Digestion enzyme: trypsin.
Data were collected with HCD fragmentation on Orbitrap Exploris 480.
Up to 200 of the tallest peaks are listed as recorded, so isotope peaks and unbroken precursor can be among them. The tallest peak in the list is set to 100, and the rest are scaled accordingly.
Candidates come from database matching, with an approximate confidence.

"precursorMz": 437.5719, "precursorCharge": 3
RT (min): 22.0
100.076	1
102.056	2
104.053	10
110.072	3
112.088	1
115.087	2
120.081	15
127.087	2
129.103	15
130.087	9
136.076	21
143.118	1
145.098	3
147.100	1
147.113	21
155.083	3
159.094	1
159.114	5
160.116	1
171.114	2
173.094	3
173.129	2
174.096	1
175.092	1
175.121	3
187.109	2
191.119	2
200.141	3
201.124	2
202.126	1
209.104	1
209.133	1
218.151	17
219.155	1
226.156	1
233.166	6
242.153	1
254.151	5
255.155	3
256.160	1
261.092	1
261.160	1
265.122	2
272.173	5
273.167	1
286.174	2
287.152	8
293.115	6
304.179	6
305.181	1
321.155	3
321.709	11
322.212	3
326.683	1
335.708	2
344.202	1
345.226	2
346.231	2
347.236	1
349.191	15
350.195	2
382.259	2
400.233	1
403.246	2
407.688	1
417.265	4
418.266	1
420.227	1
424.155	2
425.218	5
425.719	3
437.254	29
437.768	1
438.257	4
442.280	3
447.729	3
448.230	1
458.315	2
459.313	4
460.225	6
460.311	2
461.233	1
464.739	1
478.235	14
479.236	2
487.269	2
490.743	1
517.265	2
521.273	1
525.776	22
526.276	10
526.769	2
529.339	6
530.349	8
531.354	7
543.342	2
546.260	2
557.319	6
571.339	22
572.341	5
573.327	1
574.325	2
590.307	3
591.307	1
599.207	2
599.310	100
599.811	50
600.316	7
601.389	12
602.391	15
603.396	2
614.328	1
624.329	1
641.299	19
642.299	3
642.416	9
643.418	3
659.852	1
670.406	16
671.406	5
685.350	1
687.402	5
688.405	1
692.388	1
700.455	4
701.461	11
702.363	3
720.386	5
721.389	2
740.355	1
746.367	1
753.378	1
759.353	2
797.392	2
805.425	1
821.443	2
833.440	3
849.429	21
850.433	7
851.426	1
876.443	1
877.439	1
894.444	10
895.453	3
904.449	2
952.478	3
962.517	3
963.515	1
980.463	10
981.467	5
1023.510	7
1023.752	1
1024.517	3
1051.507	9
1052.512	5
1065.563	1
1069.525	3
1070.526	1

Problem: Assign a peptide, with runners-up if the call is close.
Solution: LFRPGVYEMAK (99%)

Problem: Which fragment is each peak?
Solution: 147.113 y1 +K; 218.151 y2 +A; 349.191 y3 +M; 478.235 y4 +E; 641.299 y5 +Y; 321.155 y5++; 797.392 y7 +GV; 894.444 y8 +P; 447.729 y8++; 525.776 y9++ +R; 599.310 y10++ +F; 261.160 b2 +LF; 417.265 b3 +R; 209.133 b3++; 571.339 b5 +PG; 286.174 b5++; 670.406 b6 +V; 335.708 b6++; 962.517 b8 +YE; 129.103 y1-H2O; 130.087 y1-NH3; 200.141 y2-H2O; 201.124 y2-NH3; 460.225 y4-H2O; 876.443 y8-H2O; 517.265 y9-NH3++; 590.307 y10-H2O++; 400.233 b3-NH3; 233.166 a2; 543.342 a5; 642.416 a6; 127.087 internal-PG-CO; 155.083 internal-PG; 254.151 internal-PGV; 261.092 internal-EM; 265.122 internal-YE-CO; 293.115 internal-YE; 304.179 internal-FR; 424.155 internal-YEM; 546.260 internal-PGVYE; 102.056 immonium E; 104.053 immonium M; 112.088 immonium R-NH3; 120.081 immonium F; 136.076 immonium Y; 219.155 y2 M+1; 305.181 internal-FR M+1; 350.195 y3 M+1; 418.266 b3 M+1; 448.230 y8++ M+1; 461.233 y4-H2O M+1; 479.236 y4 M+1; 526.276 y9++ M+1; 572.341 b5 M+1; 599.811 y10++ M+1; 600.316 y10++ M+2; 642.299 y5 M+1; 643.418 a6 M+1; 671.406 b6 M+1; 877.439 y8-H2O M+1; 895.453 y8 M+1; 963.515 b8 M+1